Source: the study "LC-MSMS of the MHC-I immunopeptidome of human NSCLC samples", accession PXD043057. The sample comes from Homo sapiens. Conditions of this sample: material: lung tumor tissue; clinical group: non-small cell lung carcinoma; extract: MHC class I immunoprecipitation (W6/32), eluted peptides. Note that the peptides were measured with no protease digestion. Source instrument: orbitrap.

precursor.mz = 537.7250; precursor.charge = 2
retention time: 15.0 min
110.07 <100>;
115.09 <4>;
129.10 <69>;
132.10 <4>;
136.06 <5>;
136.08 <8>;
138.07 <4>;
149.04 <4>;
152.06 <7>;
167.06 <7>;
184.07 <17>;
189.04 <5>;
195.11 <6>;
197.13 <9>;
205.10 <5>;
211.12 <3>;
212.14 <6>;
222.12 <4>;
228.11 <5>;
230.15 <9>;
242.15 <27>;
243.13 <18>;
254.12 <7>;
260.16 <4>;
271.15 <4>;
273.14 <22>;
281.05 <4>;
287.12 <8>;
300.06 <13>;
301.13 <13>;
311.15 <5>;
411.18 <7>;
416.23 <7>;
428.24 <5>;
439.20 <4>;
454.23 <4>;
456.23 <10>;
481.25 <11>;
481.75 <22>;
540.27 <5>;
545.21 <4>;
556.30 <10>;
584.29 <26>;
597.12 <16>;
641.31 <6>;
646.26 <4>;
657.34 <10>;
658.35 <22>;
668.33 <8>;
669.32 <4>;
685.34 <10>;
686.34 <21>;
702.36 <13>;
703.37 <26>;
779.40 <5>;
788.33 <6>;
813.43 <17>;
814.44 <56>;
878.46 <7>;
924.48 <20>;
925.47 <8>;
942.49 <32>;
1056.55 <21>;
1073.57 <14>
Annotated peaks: 287.12 y2, 545.21 y5, 646.26 y6, 301.13 b2, 788.33 b7, 411.18 b3-H2O, 273.14 a2, 110.07 imm(H), 136.08 imm(Y)
Putative IDs: {"HYQTGSNHM": "confident"}
PTMs: none; Precursor mass error: +0.5 ppm; Cleavages seen: 4 of 8; Species: Homo sapiens; Order not fixed by the main ion series: H1-Y2, G5-N7, H8-M9